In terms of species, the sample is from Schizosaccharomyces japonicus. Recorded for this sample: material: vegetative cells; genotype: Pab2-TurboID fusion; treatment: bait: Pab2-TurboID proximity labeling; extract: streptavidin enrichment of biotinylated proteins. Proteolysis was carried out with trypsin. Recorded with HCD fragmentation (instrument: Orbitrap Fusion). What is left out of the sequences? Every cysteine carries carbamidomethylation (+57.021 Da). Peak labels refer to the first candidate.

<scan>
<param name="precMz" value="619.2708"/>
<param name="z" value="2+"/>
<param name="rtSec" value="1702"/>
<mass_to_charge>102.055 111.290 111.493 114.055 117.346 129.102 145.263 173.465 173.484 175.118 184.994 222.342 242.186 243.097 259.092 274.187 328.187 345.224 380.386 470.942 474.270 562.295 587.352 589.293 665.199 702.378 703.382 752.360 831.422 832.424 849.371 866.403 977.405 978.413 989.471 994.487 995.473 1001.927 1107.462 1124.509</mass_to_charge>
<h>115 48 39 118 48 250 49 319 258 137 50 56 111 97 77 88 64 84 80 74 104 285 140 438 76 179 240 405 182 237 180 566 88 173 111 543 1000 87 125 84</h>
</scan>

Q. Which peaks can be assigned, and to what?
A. 175.118 is y1 +R, 274.187 is y2 +V, 345.224 is y3 +A, 474.270 is y4 +E, 589.293 is y5 +D, 752.360 is y6 +Y, 866.403 is y7 +N, 114.055 is b1 +[Acetyl]-A, 243.097 is b2 +E, 849.371 is y7-17, 978.413 is y8-17, 1107.462 is y9-17, 102.055 is imm E

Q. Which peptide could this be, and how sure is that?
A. [Acetyl]-AEENYDEAVR 99%

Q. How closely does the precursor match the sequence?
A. The expected m/z is 619.2702, making the error +1.0 ppm.

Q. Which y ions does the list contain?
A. y1, y2, y3, y4, y5, y6 and y7.